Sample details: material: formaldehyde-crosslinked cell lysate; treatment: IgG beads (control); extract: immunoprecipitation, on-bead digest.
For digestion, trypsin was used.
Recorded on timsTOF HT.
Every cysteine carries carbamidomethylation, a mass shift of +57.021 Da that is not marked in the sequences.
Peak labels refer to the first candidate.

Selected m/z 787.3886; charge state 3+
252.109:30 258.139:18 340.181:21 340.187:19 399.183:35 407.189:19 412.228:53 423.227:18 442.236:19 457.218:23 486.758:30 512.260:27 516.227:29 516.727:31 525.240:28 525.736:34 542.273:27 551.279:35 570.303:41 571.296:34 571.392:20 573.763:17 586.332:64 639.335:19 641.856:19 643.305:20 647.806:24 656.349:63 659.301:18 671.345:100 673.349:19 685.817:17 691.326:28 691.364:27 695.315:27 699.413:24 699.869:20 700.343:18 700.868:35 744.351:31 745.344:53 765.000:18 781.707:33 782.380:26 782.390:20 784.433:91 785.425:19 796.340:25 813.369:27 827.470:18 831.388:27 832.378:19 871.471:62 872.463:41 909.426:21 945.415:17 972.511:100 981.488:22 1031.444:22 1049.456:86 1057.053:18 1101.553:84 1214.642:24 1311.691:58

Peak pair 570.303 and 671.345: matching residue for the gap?
Spacing 101.042 -> threonine (T), residue mass 101.048.

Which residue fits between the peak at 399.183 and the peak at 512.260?
For a gap of 113.077, the match is leucine or isoleucine (L/I), with residue mass 113.084.

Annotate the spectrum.
412.228 y3 +HQK, 570.303 y5 +SA, 671.345 y6 +T, 784.433 y7 +L, 871.471 y8 +S, 972.511 y9 +T, 486.758 y9^2, 1101.553 y10 +E, 551.279 y10^2, 1214.642 y11 +L, 1311.691 y12 +P, 656.349 y12^2, 699.869 y13^2 +S, 981.488 y18^2, 252.109 b2 +NH, 399.183 b3 +F, 512.260 b4 +L, 643.305 b5 +M, 744.351 b6 +T, 831.388 b7 +S, 1049.456 b9 +MS, 525.240 b9^2, 573.763 b10^2 +P, 745.344 b13^2 +LET, 542.273 y10-18^2, 691.364 y13-17^2, 813.369 b7-18, 407.189 b7-18^2, 1031.444 b9-18, 516.227 b9-18^2, 516.727 b9-17^2, 685.817 b12-18^2, 781.707 prec-17^3, 340.187 internal PLE

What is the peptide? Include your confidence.
- NHFLMTSMSPLETSLTSAHQK, probability 0.99

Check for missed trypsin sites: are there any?
No, none.

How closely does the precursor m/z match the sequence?
theoretical_mz=787.3840; error=+5.9 ppm.

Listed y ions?
y3, y5, y6, y7, y8, y9, y10, y11, y12, y13 and y18.

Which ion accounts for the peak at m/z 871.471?
m/z 871.471 is y8: the last 8 residues (SLTSAHQK), charge 1+.